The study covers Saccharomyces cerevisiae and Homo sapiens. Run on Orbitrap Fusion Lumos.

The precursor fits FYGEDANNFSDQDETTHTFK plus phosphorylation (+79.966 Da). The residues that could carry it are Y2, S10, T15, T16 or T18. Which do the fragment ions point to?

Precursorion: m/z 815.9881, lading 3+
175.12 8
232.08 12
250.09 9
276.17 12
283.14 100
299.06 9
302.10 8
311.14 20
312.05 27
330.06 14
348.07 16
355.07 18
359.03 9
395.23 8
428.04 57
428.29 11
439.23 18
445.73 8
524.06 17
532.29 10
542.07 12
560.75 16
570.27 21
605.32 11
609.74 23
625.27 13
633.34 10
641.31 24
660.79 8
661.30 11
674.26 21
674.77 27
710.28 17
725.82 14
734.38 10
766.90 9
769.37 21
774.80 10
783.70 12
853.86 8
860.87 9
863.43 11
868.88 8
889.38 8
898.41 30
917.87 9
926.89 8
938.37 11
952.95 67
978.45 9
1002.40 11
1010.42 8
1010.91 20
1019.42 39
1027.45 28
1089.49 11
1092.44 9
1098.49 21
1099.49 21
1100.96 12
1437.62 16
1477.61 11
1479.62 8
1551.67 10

The modified residue is S10: FYGEDANNFS(ph)DQDETTHTFK. S10 fits y6 at 734.38, y7 at 863.43 and y8 at 978.45; the alternative, T15, fails to. Fits S10, not T16: y5 at 633.34, y6 at 734.38 and y7 at 863.43. There is a fit between b2 at 311.14 and y15++ at 917.87 and S10, and none between b2 at 311.14 and y15++ at 917.87 and Y2.

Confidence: confident, 99%
Peak assignments:
395.23,y3 +TFK
532.29,y4 +H
633.34,y5 +T
734.38,y6 +T
863.43,y7 +E
978.45,y8 +D
917.87,y15++
311.14,b2 +FY
276.17,y2-H2O
1089.49,y9-NH3
1437.62,y12-H3PO4
1551.67,y13-H3PO4
868.88,y15-H3PO4++
1019.42,y18-H3PO4++
1100.96,y19-H3PO4++
283.14,a2
302.10,int. GED